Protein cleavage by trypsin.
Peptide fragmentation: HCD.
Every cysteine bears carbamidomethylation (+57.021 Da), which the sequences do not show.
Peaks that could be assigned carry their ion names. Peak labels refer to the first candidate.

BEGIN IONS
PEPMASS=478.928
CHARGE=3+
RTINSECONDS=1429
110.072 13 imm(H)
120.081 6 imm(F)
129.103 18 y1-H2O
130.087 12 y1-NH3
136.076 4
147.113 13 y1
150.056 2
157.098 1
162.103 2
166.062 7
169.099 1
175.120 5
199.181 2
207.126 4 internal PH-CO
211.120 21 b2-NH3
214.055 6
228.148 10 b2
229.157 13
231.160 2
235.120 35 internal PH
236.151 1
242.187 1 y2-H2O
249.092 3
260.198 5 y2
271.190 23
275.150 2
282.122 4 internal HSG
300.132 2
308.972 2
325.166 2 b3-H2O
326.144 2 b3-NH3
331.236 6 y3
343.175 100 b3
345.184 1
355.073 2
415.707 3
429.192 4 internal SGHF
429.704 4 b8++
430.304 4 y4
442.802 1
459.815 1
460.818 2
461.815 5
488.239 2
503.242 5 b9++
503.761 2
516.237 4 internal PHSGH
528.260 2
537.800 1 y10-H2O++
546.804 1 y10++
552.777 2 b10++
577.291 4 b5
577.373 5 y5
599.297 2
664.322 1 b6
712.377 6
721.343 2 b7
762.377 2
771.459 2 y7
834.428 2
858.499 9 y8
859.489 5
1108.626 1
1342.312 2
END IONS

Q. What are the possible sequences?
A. ARDPHSGHFVALK (0.99)

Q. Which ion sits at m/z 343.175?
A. m/z 343.175 corresponds to b3, i.e. the first 3 residues (ARD), charge 1+.